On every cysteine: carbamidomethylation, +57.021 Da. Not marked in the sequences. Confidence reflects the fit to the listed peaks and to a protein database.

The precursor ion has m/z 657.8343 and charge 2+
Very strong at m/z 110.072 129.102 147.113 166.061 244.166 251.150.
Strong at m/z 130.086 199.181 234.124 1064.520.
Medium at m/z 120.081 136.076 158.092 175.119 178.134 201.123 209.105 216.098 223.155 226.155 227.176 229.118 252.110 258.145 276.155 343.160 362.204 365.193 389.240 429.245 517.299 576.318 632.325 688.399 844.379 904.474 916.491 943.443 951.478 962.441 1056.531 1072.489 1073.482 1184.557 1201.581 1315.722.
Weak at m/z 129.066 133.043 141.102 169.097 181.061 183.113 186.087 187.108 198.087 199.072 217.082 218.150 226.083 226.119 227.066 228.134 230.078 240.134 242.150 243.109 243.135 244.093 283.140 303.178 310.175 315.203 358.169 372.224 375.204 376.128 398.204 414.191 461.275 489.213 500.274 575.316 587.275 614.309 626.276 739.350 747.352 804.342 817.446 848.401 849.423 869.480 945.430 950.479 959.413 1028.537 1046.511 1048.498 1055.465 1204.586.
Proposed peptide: IHNTCLFGGAPK
Conf.: 0.99
Next best: nothing close
PTMs: only the fixed ones | Calculated mass: 1313.6550 Da | Mass error: -0.8 ppm | Bonds covered: 11 of 11 | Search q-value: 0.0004
Matched peaks: 110.072 [immonium H], 120.081 [immonium F], 129.102 [y1-H2O], 130.086 [y1-NH3], 133.043 [immonium C(cam)], 147.113 [y1], 186.087 [internal GGA], 223.155 [a2], 226.119 [internal GAP], 226.155 [y2-H2O], 244.166 [y2], 251.150 [b2], 283.140 [internal GGAP], 315.203 [y3], 365.193 [b3], 372.224 [y4], 375.204 [internal LFGG], 376.128 [internal NTC], 429.245 [y5], 489.213 [internal NTCL], 576.318 [y6], 626.276 [b5], 739.350 [b6], 849.423 [y8], 943.443 [b8], 950.479 [y9], 1046.511 [y10-H2O], 1064.520 [y10], 1184.557 [y11-NH3], 1201.581 [y11]

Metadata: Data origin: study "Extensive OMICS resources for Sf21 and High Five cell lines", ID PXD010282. Species in the dataset: Spodoptera frugiperda and Trichoplusia ni. Experimental condition: strain: Sf21; material: cells; extract: tryptic peptides, high pH reversed-phase prefractionated; method: MaxQuant Andromeda peak list, HCD FTMS. The enzyme used for digestion was trypsin. These are deconvoluted peaks, so an ion of higher charge, the precursor included, can appear at its 1+ m/z.